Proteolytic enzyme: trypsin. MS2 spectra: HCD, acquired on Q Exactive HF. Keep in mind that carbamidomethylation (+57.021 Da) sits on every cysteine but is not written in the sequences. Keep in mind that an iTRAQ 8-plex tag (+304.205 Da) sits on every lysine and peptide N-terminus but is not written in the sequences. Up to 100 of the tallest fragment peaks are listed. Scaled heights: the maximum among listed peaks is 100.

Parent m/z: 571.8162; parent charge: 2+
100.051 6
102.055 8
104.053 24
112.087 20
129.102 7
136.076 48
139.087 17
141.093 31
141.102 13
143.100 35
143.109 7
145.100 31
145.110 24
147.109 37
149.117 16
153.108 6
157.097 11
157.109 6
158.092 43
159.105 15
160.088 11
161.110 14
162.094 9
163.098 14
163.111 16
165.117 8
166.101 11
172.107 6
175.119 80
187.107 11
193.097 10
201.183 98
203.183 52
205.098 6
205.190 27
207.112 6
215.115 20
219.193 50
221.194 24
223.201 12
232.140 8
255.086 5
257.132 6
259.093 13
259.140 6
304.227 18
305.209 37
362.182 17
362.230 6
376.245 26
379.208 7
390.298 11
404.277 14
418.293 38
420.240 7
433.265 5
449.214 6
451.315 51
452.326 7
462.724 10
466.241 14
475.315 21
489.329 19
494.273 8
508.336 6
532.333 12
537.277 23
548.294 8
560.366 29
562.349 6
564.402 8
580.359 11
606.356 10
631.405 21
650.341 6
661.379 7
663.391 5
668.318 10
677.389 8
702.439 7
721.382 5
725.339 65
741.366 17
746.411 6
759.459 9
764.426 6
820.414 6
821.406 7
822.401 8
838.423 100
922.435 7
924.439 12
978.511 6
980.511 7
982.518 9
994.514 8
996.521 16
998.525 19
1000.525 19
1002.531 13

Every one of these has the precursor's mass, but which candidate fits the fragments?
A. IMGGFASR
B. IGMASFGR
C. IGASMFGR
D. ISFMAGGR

It's B: IGMASFGR. In terms of matched b and y ions, the counts are 6 for A, 12 for B, 8 for C and 4 for D.

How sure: 99%
Assigned peaks: [(175.119, "y1"), (232.140, "y2"), (379.208, "y3"), (466.241, "y4"), (537.277, "y5"), (668.318, "y6"), (725.339, "y7"), (418.293, "b1"), (475.315, "b2"), (606.356, "b3"), (677.389, "b4"), (764.426, "b5"), (157.109, "y1-18"), (158.092, "y1-17"), (215.115, "y2-17"), (362.182, "y3-17"), (449.214, "y4-17"), (746.411, "b5-18"), (390.298, "a1"), (104.053, "M immonium"), (112.087, "R-17 immonium")]